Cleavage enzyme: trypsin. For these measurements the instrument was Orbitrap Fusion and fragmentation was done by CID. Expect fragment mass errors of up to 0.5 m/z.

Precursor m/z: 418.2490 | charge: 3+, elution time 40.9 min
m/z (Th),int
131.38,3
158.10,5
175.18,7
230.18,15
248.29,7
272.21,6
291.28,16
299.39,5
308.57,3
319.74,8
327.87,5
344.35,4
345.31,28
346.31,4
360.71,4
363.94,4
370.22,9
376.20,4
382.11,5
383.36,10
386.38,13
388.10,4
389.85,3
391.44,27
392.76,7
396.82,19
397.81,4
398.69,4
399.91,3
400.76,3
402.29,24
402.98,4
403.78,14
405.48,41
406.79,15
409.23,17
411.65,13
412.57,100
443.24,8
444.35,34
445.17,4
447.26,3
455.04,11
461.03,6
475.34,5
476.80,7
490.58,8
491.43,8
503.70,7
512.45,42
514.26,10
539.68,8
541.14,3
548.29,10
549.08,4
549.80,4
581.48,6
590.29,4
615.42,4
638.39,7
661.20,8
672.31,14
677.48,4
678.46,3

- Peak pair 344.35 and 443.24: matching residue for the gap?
  The peaks are 98.89 apart, matching valine (V) with residue mass 99.07.

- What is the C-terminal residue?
  Residue: arginine (R).

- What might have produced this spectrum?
  (tmt)-NVATGHVAVR [very high]

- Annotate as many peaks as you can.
  y1: 175.18
y3: 345.31
y4: 444.35
y5: 581.48
y5^2: 291.28
y6: 638.39
y7^2: 370.22
b1: 344.35
b2: 443.24
b3: 514.26
b4: 615.42
b5: 672.31
b6^2: 405.48
b7^2: 455.04
b8^2: 490.58
b9^2: 539.68
precursor-18^3: 412.57
y4 M+1: 445.17

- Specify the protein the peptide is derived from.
  Adhesin domain-containing protein (PAPYR_3723, A0ABQ8UMH5), residues 319 to 328.